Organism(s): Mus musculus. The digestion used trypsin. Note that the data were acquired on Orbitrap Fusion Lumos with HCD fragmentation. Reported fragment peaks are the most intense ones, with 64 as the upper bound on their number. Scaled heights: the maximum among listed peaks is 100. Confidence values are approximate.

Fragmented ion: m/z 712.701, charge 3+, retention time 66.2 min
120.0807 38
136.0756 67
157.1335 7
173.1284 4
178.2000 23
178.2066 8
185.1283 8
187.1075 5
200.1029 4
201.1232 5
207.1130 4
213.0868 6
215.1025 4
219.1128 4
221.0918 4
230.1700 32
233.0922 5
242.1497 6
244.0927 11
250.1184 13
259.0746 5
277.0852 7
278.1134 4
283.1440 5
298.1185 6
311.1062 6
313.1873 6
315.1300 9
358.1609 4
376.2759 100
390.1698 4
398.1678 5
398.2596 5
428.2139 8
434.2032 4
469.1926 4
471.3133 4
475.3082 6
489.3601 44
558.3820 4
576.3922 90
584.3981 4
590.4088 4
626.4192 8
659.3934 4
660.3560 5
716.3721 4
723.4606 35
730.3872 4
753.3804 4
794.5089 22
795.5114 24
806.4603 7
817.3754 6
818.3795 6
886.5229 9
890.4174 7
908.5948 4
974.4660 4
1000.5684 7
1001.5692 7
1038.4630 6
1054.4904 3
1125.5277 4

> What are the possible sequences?
IAQDLEM(+15.99)YGVNYFSIK(+229.16)
Confidence: near certain, 99%

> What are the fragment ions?
120.0807 is imm(F) | 136.0756 is imm(Y) | 157.1335 is a(2) | 173.1284 is internal SI-28 | 185.1283 is b(2) | 200.1029 is internal AQ | 201.1232 is internal SI | 221.0918 is internal YG | 230.1700 is tag ion | 244.0927 is internal QD | 250.1184 is internal NY-28 | 259.0746 is internal EM(+15.99)-18 | 277.0852 is internal EM(+15.99) | 278.1134 is internal NY | 311.1062 is internal M(+15.99)Y | 313.1873 is b(3) | 315.1300 is internal AQD | 358.1609 is internal DLE | 376.2759 is y(1) | 390.1698 is internal LEM(+15.99) | 428.2139 is b(4) | 434.2032 is internal YGVN | 489.3601 is y(2) | 558.3820 is y(3)-18 | 576.3922 is y(3) | 723.4606 is y(4) | 753.3804 is b(7)-64 | 817.3754 is b(7) | 818.3795 is b(7) 13C | 886.5229 is y(5) | 1000.5684 is y(6) | 1001.5692 is y(6) 13C

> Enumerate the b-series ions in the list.
b2, b3, b4 and b7.